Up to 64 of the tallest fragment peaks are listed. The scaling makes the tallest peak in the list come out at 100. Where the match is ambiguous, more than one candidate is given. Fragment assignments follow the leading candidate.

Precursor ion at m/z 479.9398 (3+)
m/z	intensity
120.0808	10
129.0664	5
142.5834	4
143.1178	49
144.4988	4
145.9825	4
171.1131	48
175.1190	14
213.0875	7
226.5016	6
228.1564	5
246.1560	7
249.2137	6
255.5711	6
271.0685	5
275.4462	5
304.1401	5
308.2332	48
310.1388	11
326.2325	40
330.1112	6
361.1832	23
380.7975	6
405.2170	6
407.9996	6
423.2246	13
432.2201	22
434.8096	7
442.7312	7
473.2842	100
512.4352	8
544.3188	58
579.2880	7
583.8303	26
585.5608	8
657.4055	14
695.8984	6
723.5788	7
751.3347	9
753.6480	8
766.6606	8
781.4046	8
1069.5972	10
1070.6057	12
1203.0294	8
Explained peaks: y1 +R (175.1190), y2 +A (246.1560), y5 +GGL (473.2842), y6 +A (544.3188), y7 +L (657.4055), y11 (1069.5972), y12^2 +P (583.8303), b2 +GI (171.1131), b8 (781.4046), a2 (143.1178), internal AG (129.0664), internal PD (213.0875), internal PPD (310.1388), internal PPDI (423.2246), y11 iso1 (1070.6057)
Call: GITPPDISLAGGLAR (very strong, 99%)
PTMs: none
Error: -0.8 ppm
Intensity explained: 56%
Bond coverage: 8 of 14
Taxon: Candidatus Thiodictyon
Probably mixed in: DTMQLVGDFAGER, charge 3, m/z 480.23; its peaks: y3 (361.1832), y4 (432.2201), y5 (579.2880), y7 (751.3347)

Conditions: Source species: Candidatus Thiodictyon syntrophicum str. Cad16. The sample: strain: Cad16T; genome: GCA_002813775.1; material: cells from in situ dialysis bag culture; medium: autotrophic Pfennig's medium II; setting: Lake Cadagno chemocline, in situ. The protein sample was treated with trypsin for digestion. Acquisition details: instrument Q Exactive, fragmentation HCD.